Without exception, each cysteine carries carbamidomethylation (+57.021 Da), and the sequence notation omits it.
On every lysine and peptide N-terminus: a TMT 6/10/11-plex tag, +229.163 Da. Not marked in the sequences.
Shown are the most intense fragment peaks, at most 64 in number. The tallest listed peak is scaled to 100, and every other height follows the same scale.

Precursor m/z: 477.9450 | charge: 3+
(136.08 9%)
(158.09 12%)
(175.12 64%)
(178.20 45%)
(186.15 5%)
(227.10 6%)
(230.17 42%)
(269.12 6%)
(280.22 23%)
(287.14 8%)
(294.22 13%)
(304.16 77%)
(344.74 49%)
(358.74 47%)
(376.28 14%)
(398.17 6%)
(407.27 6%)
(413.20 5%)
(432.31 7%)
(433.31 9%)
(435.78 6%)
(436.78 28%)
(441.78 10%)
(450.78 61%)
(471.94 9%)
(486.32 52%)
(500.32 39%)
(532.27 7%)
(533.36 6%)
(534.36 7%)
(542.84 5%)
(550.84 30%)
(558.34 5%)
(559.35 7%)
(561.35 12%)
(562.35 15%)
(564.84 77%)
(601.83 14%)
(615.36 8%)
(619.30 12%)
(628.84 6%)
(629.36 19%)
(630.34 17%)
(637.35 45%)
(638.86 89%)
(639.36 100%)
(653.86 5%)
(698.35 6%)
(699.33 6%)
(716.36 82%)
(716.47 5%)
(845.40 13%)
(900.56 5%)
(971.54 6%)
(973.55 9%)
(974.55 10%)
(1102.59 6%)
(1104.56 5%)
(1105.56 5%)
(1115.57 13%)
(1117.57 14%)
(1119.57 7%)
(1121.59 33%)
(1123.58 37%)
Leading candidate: KEPSVEER
Match confidence: 0.99
Mods: only the fixed ones; Mass error: -0.2 ppm; Explained intensity: 45%; Backbone bonds with an ion: 7 of 7; Protein match: Hepatoma-derived growth factor-related protein 2 (Hdgfl2, Q3UMU9); Location: 463-470; Organism: Mus musculus; Precursor neutral mass: 1430.813 Da
Peak identities:
  158.09 y_1-NH3
  175.12 y_1
  227.10 EP internal
  230.17 tag ion
  287.14 y_2-NH3
  294.22 b_1²⁺
  304.16 y_2
  358.74 b_2²⁺
  407.27 b_3²⁺
  413.20 EPSV internal
  441.78 b_4-H2O²⁺
  450.78 b_4²⁺
  471.94 p-H2O³⁺
  500.32 b_5²⁺
  532.27 y_4
  564.84 b_6²⁺
  619.30 y_5
  629.36 b_7²⁺
  698.35 y_6-H2O
  699.33 y_6-NH3
  716.36 y_6
  716.47 b_2
  845.40 y_7
  900.56 b_4

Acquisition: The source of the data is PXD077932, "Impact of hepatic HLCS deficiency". Taxonomy: Mus musculus. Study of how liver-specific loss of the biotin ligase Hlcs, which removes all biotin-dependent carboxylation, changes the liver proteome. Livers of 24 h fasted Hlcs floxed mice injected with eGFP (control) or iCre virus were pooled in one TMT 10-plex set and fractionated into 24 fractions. Recorded for this sample: run type: fraction series; material: liver; genotype: Hlcs floxed; time: 24 h fasted; tmt mix: eGFP-injected control and iCre-injected Hlcs liver knockout; fraction: 16. Proteins were subjected to digestion with trypsin. Recorded with HCD fragmentation (instrument: Orbitrap Fusion Lumos).